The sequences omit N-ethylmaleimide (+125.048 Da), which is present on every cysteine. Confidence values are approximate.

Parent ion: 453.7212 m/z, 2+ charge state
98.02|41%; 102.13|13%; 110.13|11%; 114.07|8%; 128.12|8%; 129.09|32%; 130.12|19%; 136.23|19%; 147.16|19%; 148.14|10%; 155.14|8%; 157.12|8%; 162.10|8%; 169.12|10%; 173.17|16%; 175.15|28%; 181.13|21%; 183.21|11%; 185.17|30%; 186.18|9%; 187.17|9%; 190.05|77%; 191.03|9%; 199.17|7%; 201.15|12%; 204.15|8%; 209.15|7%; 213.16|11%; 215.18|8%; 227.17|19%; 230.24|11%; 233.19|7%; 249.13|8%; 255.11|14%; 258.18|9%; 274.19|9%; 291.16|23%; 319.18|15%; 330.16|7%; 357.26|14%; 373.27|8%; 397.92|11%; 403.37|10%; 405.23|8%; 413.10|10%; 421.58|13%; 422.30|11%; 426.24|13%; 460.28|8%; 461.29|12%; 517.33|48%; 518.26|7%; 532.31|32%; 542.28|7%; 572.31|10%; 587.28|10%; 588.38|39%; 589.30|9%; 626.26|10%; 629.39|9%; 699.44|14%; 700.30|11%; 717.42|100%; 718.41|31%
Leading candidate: (ac)-M(ox)EAGSVVR
Match confidence: 99%
Mods: acetylation on the N-terminus and oxidation on M1; Elemental formula: C36H63N11O14S; Theoretical neutral mass: 905.4277 Da; Error: +0.2 ppm; Explained intensity: 41%; Species: Homo sapiens; Observed mass: 905.428 Da; Order not shown by the fragments: none
Peaks accounted for:
* 157.12 = y1-H2O
* 162.10 = a1
* 175.15 = y1
* 190.05 = b1
* 274.19 = y2
* 291.16 = a2
* 319.18 = b2
* 373.27 = y3
* 460.28 = y4
* 517.33 = y5
* 518.26 = y5 M+1
* 588.38 = y6
* 589.30 = y6 M+1
* 699.44 = y7-H2O
* 717.42 = y7
* 718.41 = y7 M+1

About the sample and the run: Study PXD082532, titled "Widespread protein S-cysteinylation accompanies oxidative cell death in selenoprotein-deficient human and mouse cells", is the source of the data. The study covers Homo sapiens and Mus musculus. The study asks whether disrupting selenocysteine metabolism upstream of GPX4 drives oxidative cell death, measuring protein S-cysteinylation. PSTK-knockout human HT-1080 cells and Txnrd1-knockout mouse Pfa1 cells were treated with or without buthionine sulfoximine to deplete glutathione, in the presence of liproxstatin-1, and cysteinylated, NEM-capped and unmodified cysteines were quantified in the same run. Experimental condition: extract: in-gel tryptic digest. Protease: trypsin. Note that the data were acquired on Orbitrap Fusion Lumos with HCD fragmentation. The fragment scans are low resolution (about ±0.5 m/z).